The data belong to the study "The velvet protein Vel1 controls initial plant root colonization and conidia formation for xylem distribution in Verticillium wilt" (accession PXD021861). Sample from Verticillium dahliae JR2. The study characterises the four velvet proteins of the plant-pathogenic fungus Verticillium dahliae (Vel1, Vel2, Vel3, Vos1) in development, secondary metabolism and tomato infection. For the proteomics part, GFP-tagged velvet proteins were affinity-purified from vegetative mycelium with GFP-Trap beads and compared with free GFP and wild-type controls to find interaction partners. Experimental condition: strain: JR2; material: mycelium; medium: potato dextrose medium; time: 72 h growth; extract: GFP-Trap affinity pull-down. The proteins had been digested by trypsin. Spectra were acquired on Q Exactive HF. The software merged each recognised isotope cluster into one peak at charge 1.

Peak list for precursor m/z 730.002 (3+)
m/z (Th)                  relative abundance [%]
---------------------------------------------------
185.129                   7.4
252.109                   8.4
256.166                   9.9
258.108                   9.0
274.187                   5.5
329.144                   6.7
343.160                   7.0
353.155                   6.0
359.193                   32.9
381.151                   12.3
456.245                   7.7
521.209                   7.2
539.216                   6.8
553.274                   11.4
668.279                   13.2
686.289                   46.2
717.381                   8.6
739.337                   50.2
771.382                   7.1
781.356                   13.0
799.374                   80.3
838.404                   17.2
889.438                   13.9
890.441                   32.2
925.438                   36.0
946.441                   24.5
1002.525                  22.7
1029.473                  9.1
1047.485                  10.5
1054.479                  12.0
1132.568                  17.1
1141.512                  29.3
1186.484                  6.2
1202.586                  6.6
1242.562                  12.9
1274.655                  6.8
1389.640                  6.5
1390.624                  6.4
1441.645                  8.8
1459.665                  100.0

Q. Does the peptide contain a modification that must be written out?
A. No reportable modification.

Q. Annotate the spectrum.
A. 252.109 (b2), 343.160 (int VGEG), 353.155 (a3), 359.193 (y3), 381.151 (b3), 521.209 (b5-18), 539.216 (b5), 553.274 (y5), 668.279 (b6-18), 686.289 (b6), 739.337 (y7), 771.382 (a7), 781.356 (b7-18), 799.374 (b7), 838.404 (y8), 925.438 (y9), 946.441 (b8), 1029.473 (b9-18), 1047.485 (b9), 1054.479 (y10), 1141.512 (y11), 1242.562 (y12), 1389.640 (y13)

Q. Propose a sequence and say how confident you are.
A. {"HNEGTFLFTSESVGEGHPDK": "near certain, 99%"}

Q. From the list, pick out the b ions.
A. b2, b3, b5, b6, b7, b8 and b9.

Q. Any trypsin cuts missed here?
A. There are none.

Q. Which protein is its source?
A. S-adenosylmethionine synthase (VDGE_03272, A0A444RY69), residues 73 to 92; number of other genes with the same peptide: 1.